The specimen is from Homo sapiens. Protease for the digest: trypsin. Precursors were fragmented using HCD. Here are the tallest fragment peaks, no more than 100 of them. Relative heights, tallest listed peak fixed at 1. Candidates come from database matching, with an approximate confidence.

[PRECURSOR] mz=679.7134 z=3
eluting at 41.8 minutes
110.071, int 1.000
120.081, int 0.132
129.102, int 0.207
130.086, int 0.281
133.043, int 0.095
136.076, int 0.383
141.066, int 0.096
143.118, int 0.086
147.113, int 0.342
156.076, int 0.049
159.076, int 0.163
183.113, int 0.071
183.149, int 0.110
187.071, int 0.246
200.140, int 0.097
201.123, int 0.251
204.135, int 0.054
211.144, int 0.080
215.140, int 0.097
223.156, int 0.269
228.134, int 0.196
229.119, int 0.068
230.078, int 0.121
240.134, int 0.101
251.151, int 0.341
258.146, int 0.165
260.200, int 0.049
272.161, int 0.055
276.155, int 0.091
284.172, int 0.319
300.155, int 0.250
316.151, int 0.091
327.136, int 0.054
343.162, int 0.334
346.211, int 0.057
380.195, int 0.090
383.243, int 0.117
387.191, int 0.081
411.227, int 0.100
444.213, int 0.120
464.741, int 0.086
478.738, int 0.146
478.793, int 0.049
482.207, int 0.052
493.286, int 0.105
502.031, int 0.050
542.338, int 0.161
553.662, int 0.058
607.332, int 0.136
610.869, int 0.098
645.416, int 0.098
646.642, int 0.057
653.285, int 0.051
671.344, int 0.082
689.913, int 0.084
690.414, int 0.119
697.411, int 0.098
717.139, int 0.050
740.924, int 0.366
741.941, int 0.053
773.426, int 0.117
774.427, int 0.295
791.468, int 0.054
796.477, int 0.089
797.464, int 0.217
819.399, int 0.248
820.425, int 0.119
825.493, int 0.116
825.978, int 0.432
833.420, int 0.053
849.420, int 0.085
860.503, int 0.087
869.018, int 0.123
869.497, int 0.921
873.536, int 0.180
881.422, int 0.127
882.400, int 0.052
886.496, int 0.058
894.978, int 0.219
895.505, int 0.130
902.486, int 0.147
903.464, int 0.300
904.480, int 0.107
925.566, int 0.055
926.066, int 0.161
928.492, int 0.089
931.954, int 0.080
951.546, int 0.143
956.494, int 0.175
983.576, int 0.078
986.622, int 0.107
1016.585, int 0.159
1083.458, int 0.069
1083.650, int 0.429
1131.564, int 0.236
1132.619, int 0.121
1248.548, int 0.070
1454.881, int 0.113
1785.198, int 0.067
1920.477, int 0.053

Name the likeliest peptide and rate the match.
{"ADLSGITGARN[+0.9840]LAVSQVVHK": "90%"}

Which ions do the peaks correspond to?
  110.071 immonium H
  129.102 y1-H2O
  130.086 y1-NH3
  147.113 y1
  159.076 a2
  187.071 b2
  258.146 int LSG
  272.161 a3
  284.172 y2
  300.155 b3
  316.151 int DLS
  383.243 y3
  387.191 b4
  444.213 b5
  697.411 y6
  740.924 y14²⁺
  796.477 y7
  797.464 y15²⁺
  825.978 y16²⁺
  869.497 y17²⁺

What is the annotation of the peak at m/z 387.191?
m/z 387.191: b4, the first 4 residues (ADLS), charge 1+.